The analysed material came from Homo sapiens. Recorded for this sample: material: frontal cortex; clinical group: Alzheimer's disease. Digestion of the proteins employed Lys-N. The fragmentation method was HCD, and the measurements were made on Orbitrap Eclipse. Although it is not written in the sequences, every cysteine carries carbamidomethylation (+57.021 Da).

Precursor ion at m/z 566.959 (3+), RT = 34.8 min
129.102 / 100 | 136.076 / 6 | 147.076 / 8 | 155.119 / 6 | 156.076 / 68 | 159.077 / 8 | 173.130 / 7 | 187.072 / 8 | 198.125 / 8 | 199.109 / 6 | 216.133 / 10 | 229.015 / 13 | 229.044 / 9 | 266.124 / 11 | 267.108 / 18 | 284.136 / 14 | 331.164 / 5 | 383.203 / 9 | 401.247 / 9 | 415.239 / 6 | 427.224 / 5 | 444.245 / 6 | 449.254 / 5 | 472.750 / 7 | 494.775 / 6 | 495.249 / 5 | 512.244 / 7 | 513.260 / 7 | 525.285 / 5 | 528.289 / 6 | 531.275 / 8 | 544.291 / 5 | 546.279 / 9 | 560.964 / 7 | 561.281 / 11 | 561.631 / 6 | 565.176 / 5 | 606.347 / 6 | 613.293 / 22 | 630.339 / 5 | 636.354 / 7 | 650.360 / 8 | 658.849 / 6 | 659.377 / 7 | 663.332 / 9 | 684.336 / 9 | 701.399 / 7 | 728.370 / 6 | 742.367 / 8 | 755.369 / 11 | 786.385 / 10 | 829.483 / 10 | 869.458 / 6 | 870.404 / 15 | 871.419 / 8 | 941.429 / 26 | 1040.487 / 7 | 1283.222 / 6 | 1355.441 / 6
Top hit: KSIDSKVADAATEVQH 99%
Elemental formula: C71H119N21O27 | Calculated mass: 1697.8584 Da | Cleavages seen: 13 of 15 | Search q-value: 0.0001 | From protein: Centrosomal protein of 170 kDa (CEP170, Q5SW79) | Measured neutral mass: 1697.855 Da | Order taken from the database: K1-S2, I3-D4
Annotation: y1 156.076, int AD-CO 159.077, int AD 187.072, b2-H2O 198.125, b2-NH3 199.109, b2 216.133, y2-H2O 266.124, y2-NH3 267.108, y2 284.136, int DSK 331.164, y3 383.203, b8(2+) 415.239, b4-NH3 427.224, b4 444.245, b9(2+) 472.750, y14(3+) 495.249, y4 512.244, b5-H2O 513.260, b5 531.275, parent-H2O(3+) 560.964, parent-NH3(3+) 561.281, y5 613.293, b13(2+) 658.849, b6 659.377, y6 684.336, y14(2+) 742.367, y7 755.369, b8 829.483, y8 870.404, y9 941.429, y10 1040.487